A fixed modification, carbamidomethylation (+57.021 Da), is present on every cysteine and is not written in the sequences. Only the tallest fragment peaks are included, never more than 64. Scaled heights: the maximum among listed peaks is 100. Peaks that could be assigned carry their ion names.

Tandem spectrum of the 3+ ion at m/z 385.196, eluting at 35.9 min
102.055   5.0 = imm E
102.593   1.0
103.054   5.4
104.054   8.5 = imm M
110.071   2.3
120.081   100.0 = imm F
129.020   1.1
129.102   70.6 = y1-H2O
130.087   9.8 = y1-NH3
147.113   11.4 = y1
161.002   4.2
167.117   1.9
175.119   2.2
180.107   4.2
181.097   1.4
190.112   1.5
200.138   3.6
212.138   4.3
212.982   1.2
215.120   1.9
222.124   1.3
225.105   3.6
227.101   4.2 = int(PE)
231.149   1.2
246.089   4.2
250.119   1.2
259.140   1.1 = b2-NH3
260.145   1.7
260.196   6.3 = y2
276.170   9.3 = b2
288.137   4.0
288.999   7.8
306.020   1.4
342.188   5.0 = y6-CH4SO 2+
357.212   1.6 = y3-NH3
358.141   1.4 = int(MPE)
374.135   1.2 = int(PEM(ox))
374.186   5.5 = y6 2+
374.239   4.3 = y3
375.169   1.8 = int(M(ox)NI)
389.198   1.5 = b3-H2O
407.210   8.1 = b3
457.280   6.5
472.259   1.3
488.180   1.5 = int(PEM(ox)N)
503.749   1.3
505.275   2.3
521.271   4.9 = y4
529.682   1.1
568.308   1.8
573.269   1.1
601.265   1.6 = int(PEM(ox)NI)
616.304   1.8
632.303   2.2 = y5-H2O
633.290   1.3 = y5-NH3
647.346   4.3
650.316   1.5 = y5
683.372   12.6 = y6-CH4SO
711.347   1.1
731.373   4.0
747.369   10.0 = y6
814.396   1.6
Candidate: FKMPEM(ox)NIK [near certain, 99%]
Calculated mass: 1152.5671 Da; Explained intensity: 76%; Source protein: Neuroblast differentiation-associated protein AHNAK (AHNAK, Q09666); Order taken from the database: F1-K2

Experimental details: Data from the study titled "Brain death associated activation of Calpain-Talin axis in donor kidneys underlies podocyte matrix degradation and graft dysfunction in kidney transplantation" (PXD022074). Sample species: Homo sapiens. Proteolysis: trypsin. Analysis was carried out on Q Exactive HF.